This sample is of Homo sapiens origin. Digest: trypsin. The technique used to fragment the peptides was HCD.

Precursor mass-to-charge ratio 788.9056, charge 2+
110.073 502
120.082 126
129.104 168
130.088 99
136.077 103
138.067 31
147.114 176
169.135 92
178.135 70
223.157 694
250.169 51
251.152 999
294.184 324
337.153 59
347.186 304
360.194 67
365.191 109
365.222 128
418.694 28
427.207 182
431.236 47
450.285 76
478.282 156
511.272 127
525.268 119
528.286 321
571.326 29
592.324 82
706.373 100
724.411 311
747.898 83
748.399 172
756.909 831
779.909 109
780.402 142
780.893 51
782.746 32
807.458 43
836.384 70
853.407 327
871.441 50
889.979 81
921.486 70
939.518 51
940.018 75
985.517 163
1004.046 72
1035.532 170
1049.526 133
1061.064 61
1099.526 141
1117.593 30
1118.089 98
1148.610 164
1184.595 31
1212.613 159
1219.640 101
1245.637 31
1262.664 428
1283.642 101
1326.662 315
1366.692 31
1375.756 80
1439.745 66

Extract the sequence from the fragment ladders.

The precursor is at m/z 788.9056, its charge is 2+, and its neutral mass is 1575.797 Da.

The y series is read from the C-terminus and starts from water plus a proton (19.018):
y1 147.114: +128.096 = K
y2 294.184: +147.070 = F
y3 365.222: +71.038 = A
y4 528.286: +163.064 = Y
y6 724.411: +196.125 = a mass that would fit P + V
y7 871.441: +147.030 = M(+15.99)
y9 1099.526: +228.085 = a mass that would fit M + P, or N + N
y10 1212.613: +113.087 = L/I
y11 1326.662: +114.049 = N
y12 1439.745: +113.083 = L/I
From the final y ion to the full peptide (MH+): 137.06 = H

Reading from the N-terminal end, the b series starts at a proton (1.007):
b2 251.152: +250.145 = a mass that would fit H + L/I
b3 365.191: +114.039 = N
b4 478.282: +113.091 = L/I
b5 592.324: +114.042 = N
b6 706.373: +114.049 = N
b7 853.407: +147.034 = M(+15.99)
b9 1049.526: +196.119 = a mass that would fit P + V
b11 1283.642: +234.116 = a mass that would fit A + Y, or F + S, or H + P
Last b ion to whole peptide (MH+, less water): 275.15 = a mass that would fit F + K

These steps get as far as HLNLNNM[Oxidation]{196.119}YAFK, leaving the gaps open. I and L are not distinguished.

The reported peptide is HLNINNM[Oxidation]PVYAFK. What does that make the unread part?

196.119: PV, 196.121 by calculation
The whole peptide comes to 1575.787 Da, against 1575.797 measured.

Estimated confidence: very strong
Peak assignments: [(147.114, "y1"), (294.184, "y2"), (365.222, "y3"), (528.286, "y4"), (724.411, "y6"), (871.441, "y7"), (1099.526, "y9"), (1212.613, "y10"), (1326.662, "y11"), (1439.745, "y12"), (251.152, "b2"), (365.191, "b3"), (478.282, "b4"), (592.324, "b5"), (706.373, "b6"), (853.407, "b7"), (427.207, "b7(2+)"), (1049.526, "b9"), (525.268, "b9(2+)"), (1283.642, "b11"), (129.104, "y1-H2O"), (130.088, "y1-NH3"), (921.486, "y8-CH4SO"), (1035.532, "y9-CH4SO"), (1262.664, "y11-CH4SO"), (1375.756, "y12-CH4SO"), (347.186, "b3-H2O"), (836.384, "b7-NH3"), (418.694, "b7-NH3(2+)"), (1219.640, "b11-CH4SO"), (223.157, "a2"), (450.285, "a4"), (756.909, "precursor-CH4SO(2+)"), (779.909, "precursor-H2O(2+)"), (780.402, "precursor-NH3(2+)"), (360.194, "internal PVY"), (110.073, "imm(H)"), (120.082, "imm(F)"), (136.077, "imm(Y)")]